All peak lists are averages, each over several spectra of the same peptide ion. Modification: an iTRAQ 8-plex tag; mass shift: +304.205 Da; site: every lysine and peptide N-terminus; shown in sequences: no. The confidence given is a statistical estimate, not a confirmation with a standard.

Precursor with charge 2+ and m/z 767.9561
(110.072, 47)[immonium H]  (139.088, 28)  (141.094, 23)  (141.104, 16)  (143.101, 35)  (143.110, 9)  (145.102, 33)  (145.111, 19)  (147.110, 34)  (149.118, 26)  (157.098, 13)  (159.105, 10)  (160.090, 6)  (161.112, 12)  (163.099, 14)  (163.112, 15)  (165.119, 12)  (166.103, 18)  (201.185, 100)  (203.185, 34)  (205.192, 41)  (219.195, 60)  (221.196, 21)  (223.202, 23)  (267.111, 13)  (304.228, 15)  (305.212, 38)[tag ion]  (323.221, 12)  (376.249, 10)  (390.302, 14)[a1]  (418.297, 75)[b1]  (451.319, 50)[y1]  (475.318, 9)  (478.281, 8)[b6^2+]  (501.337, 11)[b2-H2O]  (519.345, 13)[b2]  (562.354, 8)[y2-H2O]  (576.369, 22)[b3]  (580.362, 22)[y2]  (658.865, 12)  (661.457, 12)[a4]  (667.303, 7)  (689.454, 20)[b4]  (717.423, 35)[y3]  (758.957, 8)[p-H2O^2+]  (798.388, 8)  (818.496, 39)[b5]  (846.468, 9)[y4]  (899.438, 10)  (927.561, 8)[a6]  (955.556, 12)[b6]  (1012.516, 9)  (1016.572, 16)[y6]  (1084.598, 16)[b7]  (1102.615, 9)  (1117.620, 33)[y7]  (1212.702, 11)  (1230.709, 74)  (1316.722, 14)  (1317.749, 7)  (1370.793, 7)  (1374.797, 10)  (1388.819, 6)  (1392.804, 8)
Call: LTGLEHEK, high
Modifications: only the fixed ones
Formula: C54[13C]14H115N17[15N]2O20
Theoretical neutral mass: 1533.8976 Da
Backbone bonds with an ion: 7 of 7

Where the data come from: Organism(s): Escherichia coli. Frag. method: HCD.